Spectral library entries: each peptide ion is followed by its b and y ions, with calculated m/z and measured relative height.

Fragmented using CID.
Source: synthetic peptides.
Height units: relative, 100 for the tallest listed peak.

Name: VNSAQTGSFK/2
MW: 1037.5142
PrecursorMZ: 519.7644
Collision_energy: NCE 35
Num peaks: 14
214.12 32 b2
294.18 3 y2
301.15 10 b3
372.19 3 b4
381.21 6 y3
413.21 10 y8++
438.23 13 y4
470.23 13 y9++
500.25 6 b5
539.28 23 y5
667.34 32 y6
738.38 19 y7
825.41 100 y8
939.45 10 y9

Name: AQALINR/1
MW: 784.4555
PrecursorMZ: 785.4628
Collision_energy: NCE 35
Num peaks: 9
271.14 100 b3
289.16 13 y2
384.22 98 b4
402.25 15 y3
497.31 34 b5
515.33 26 y4
586.37 33 y5
611.35 8 b6
714.43 10 y6

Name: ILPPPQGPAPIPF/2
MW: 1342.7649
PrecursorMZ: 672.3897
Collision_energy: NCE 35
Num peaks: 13
263.14 54 y2
421.28 1 b4
473.28 5 y4
518.33 1 b5
641.37 4 y6
646.39 8 b6
698.39 7 y7
703.41 3 b7
871.50 8 b9
923.50 2 y9
1020.55 1 y10
1081.64 100 b11
1117.60 2 y11

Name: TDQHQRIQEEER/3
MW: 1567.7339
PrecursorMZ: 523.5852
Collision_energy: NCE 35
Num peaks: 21
175.12 14 y1
217.08 7 b2
304.16 9 y2
345.14 5 b3
383.68 18 b6++
433.20 7 y3
440.23 36 b7++
480.25 34 y7++
482.20 18 b4
504.25 20 b8++
544.28 100 y8++
562.25 14 y4
568.78 9 b9++
610.26 9 b5
612.81 68 y9++
633.30 20 b10++
676.84 50 y10++
690.31 16 y5
697.82 52 b11++
734.35 9 y11++
803.39 9 y6

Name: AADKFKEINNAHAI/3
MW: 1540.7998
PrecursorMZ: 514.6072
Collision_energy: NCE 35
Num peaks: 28
203.14 16 y2
258.11 5 b3
320.16 2 y6++
340.20 9 y3
376.71 4 y7++
386.20 12 b4
395.71 7 b7++
411.24 7 y4
441.23 9 y8++
452.25 12 b8++
505.27 16 y9++
509.27 4 b9++
525.28 9 y5
533.27 11 b5
566.29 4 b10++
578.81 39 y10++
601.81 14 b11++
639.32 34 y6
642.86 27 y11++
661.37 21 b6
670.34 100 b12++
700.37 73 y12++
705.86 68 b13++
735.89 12 y13++
752.40 9 y7
790.41 4 b7
881.45 7 y8
903.49 2 b8

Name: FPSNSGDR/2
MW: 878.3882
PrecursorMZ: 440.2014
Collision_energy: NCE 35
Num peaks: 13
175.12 5 y1
217.60 11 y4++
245.13 24 b2
318.14 7 y6++
332.16 1 b3
347.17 7 y3
366.67 100 y7++
434.20 34 y4
533.24 2 b5
548.24 8 y5
635.27 46 y6
705.28 4 b7
732.33 14 y7

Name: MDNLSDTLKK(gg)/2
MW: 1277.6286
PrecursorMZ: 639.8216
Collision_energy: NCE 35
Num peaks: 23
247.07 6 b2
261.16 20 y1
359.71 2 y5++
361.12 27 b3
389.25 20 y2
403.22 1 y6++
459.77 3 y7++
474.20 17 b4
502.33 14 y3
509.75 1 b9++
516.79 17 y8++
561.23 7 b5
574.30 13 y9++
603.38 28 y4
676.26 8 b6
718.41 32 y5
777.31 5 b7
805.44 100 y6
890.39 14 b8
918.53 14 y7
1018.49 6 b9
1032.57 8 y8
1147.60 3 y9

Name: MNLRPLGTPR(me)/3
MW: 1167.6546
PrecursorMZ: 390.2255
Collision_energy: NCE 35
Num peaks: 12
246.09 9 b2
286.19 4 y2
327.70 6 y6++
359.17 8 b3
363.21 3 b6++
405.75 12 y7++
442.24 2 b8++
444.26 5 y4
462.29 45 y8++
515.28 2 b4
519.31 100 y9++
654.39 1 y6

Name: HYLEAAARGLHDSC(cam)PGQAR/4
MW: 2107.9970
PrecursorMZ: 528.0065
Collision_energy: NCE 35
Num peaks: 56
175.12 8 y1
187.61 2 y3++
246.16 4 y2
264.65 30 y5++
272.13 1 b4++
301.13 20 b2
307.65 2 b5++
323.83 3 b9+++
343.17 3 b6++
344.66 17 y6++
361.53 2 b10+++
374.21 4 y3
378.69 2 b7++
380.85 5 y10+++
388.18 3 y7++
407.22 9 b11+++
414.21 9 b3
431.24 22 y4
445.69 65 y8++
451.89 8 y12+++
456.74 4 b8++
474.57 100 b13+++
485.25 4 b9++
499.24 65 y14+++
514.22 14 y9++
522.92 10 y15+++
528.29 2 y5
541.79 11 b10++
543.26 10 b4
560.26 5 b15+++
565.94 7 y16+++
570.76 7 y10++
579.27 2 b16+++
599.28 9 y11++
603.63 46 y17+++
610.32 27 b11++
614.29 4 b5
621.96 12 b17+++
645.64 5 b18+++
657.99 38 y18+++
667.83 23 b12++
677.33 21 y12++
685.33 10 b6
688.32 24 y6
711.35 21 b13++
712.84 9 y13++
748.36 3 y14++
756.37 2 b7
775.35 13 y7
783.88 8 y15++
791.36 17 b14++
839.89 3 b15++
848.40 2 y16++
868.40 1 b16++
890.38 3 y8
1082.57 1 b10

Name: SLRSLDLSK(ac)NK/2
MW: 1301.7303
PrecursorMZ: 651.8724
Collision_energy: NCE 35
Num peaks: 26
201.12 1 b2
261.16 9 y2
279.17 2 b5++
316.19 2 y5++
336.69 2 b6++
357.22 6 b3
373.71 4 y6++
430.25 2 y7++
431.26 11 y3
444.26 4 b4
518.29 17 y4
521.80 5 b9++
551.81 6 y9++
557.34 15 b5
578.82 5 b10++
608.36 9 y10++
631.38 75 y5
672.37 100 b6
746.40 8 y6
785.45 31 b7
859.49 4 y7
872.48 21 b8
946.52 12 y8
1042.59 38 b9
1102.62 1 y9
1156.63 28 b10